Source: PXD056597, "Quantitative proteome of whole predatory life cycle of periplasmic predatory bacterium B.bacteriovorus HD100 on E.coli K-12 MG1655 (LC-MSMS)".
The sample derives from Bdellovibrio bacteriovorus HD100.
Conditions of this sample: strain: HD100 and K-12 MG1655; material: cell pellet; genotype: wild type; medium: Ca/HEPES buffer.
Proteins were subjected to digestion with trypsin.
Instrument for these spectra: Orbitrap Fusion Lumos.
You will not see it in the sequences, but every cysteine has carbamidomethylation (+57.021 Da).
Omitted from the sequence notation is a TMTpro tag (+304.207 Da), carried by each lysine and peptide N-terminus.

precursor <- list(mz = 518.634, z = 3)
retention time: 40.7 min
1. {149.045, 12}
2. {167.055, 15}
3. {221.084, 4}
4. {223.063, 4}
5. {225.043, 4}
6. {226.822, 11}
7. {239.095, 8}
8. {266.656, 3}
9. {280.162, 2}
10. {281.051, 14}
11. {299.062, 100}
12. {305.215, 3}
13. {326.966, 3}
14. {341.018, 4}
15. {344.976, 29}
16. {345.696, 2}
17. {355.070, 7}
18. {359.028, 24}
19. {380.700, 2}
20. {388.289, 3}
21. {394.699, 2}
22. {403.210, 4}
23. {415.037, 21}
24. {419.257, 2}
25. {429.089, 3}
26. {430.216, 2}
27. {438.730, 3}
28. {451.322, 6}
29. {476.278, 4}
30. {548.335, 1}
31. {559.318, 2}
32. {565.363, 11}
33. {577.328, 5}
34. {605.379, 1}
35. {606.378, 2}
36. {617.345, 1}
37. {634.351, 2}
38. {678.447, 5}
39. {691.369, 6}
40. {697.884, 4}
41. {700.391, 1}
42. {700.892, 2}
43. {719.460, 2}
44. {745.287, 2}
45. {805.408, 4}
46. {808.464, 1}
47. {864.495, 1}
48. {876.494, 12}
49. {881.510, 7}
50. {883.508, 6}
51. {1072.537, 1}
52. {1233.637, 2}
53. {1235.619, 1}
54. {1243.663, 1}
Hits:
- NGTNNALNK (confidence 90%)
Chemical formula: C53[13C]14H114N16[15N]4O21
Theoretical neutral mass: 1552.8818 Da
Bonds covered: 8 of 8
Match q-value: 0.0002
Annotated peaks:
* 451.322 = y1 +K
* 565.363 = y2 +N
* 678.447 = y3 +L
* 419.257 = b1 +N
* 476.278 = b2 +G
* 577.328 = b3 +T
* 691.369 = b4 +N
* 805.408 = b5 +N
* 548.335 = y2-NH3
* 559.318 = b3-H2O
* 305.215 = intact tag